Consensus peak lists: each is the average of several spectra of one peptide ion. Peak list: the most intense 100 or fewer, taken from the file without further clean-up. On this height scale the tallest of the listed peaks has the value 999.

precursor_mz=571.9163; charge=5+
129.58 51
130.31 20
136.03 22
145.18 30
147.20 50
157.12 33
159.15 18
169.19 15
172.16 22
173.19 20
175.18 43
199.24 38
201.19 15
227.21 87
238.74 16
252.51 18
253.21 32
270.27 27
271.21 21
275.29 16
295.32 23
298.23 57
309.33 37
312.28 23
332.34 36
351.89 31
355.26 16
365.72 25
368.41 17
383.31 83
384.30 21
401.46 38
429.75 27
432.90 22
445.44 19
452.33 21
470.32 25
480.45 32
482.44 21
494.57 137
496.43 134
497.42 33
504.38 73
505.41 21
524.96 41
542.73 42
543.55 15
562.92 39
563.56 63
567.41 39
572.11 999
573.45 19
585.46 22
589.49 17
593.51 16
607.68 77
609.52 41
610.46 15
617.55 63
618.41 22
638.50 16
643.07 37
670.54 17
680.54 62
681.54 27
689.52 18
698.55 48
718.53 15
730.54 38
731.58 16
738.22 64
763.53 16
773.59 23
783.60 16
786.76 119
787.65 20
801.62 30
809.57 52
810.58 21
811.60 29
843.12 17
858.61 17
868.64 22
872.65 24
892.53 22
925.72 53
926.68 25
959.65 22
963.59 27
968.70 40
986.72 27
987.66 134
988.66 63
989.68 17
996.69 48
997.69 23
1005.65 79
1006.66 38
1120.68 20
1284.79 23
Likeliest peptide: LRPHLIAGEPEAPPEKDPVEAIIAHR (0.99)
Molecular formula: C128H207N37O37
Matched intensity: 40%
Residues the ladder does not order: L1-R2, P3-H4, P10-E11, E15-K16, P18-V19
Fragment matches: 175.18 y1; 270.27 b2; 309.33 b5(2+); 312.28 y2; 383.31 y3; 384.30 y3 iso1; 401.46 b7(2+); 494.57 b9(2+); 496.43 y4; 497.42 y4 iso1; 504.38 b4; 505.41 b4 iso1; 524.96 y14(3+); 589.49 a5; 607.68 b11(2+); 609.52 y5; 610.46 y5 iso1; 617.55 b5; 618.41 b5 iso1; 643.07 b12(2+); 680.54 y6; 681.54 y6 iso1; 689.52 y12(2+); 730.54 b6; 731.58 b6 iso1; 738.22 y13(2+); 773.59 a7; 783.60 b7-18; 786.76 y14(2+); 801.62 b7; 809.57 y7; 810.58 y7 iso1; 858.61 b8; 868.64 b16(2+); 959.65 a9; 987.66 b9; 1005.65 y9; 1006.66 y9 iso1; 1120.68 y10; 1284.79 b12

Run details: Organism of origin: Zea mays. Fragmentation was carried out by HCD. Low-resolution MS/MS; allow 0.5 m/z on fragment masses.